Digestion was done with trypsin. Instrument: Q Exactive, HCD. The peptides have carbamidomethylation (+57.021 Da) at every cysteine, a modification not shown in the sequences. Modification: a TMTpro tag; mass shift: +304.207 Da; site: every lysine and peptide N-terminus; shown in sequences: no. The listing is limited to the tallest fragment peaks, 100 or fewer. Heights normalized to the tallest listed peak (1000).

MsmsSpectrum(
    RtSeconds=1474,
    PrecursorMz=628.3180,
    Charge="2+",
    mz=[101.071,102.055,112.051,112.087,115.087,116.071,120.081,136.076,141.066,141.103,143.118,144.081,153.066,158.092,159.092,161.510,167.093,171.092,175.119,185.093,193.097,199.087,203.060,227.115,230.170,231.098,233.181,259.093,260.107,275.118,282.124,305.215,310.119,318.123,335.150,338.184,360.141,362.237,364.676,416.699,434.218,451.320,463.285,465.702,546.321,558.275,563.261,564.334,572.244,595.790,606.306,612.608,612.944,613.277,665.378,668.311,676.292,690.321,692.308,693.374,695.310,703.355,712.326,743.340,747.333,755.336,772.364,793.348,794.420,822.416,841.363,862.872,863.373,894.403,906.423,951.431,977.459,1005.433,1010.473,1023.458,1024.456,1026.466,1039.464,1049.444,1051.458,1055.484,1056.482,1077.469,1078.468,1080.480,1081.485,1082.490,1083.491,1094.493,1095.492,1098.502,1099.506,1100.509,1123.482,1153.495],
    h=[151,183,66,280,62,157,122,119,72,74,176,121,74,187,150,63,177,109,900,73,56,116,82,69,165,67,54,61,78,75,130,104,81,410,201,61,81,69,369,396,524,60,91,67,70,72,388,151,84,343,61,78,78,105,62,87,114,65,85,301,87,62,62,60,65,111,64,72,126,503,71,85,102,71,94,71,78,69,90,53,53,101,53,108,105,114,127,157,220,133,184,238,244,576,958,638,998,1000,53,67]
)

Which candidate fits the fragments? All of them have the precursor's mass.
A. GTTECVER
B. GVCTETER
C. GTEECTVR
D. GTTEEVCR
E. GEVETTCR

Select D (GTTEEVCR). For the b and y ions, the match counts are 9 for A, 3 for B, 5 for C, 12 for D and 4 for E.

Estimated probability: 0.99
Fragment ions: 175.12 [y1], 335.15 [y2], 434.22 [y3], 563.26 [y4], 692.31 [y5], 793.35 [y6], 894.40 [y7], 362.24 [b1], 463.29 [b2], 564.33 [b3], 693.37 [b4], 822.42 [b5], 158.09 [y1-17], 318.12 [y2-17], 546.32 [b3-18], 665.38 [a4], 794.42 [a5], 360.14 [internal-TEE], 102.06 [Imm-E], 112.09 [Imm-R-17], 305.22 [tag ion]